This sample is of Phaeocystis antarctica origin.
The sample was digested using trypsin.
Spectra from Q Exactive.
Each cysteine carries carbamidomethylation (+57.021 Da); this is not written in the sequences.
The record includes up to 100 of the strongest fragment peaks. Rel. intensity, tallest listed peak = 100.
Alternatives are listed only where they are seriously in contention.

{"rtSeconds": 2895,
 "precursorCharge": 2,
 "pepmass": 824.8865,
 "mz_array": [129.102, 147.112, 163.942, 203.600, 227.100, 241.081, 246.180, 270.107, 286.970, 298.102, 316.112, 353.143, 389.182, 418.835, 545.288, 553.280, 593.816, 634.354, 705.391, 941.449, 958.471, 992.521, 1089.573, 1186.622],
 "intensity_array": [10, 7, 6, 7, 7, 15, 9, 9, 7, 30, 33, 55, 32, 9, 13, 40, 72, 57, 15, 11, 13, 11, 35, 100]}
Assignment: EEGM[+15.9949]PPGMVAPYQVK (firm)
Precursor error: -3.2 ppm; Bonds covered: 8 of 14; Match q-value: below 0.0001; Observed mass: 1647.758 Da
Annotation:
147.112  y(1)
246.180  y(2)
634.354  y(5)
705.391  y(6)
992.521  y(9)
1089.573  y(10)
545.288  y(10)^2
1186.622  y(11)
593.816  y(11)^2
316.112  b(3)
129.102  y(1)-18
241.081  b(2)-18
298.102  b(3)-18
389.182  int(PYQ)
553.280  int(PPGMVA)